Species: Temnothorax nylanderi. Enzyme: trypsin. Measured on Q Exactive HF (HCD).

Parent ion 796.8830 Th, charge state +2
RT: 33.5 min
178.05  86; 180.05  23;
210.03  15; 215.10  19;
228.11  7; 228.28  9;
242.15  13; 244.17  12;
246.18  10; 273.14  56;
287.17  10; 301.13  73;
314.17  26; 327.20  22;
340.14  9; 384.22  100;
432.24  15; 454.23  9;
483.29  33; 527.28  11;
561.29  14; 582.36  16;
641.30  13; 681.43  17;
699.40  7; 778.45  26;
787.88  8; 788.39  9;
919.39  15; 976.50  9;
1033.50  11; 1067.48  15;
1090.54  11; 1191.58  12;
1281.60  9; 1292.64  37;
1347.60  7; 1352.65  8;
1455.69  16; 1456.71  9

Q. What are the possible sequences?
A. HYTTGGSTNIEGEVK [very strong, 99%]

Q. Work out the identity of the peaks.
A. 246.18 y2, 432.24 y4, 561.29 y5, 976.50 y9, 1033.50 y10, 1090.54 y11, 1191.58 y12, 1292.64 y13, 1455.69 y14, 301.13 b2, 919.39 b9, 1347.60 b13, 273.14 a2, 787.88 prec-H2O++

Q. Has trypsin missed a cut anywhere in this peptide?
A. Count: 0.

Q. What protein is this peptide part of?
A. Apolipophorins (LOC112453878, A0A6J1PMU0, Temnothorax curvispinosus), residues 3132 to 3146 (shared; other genes: 1).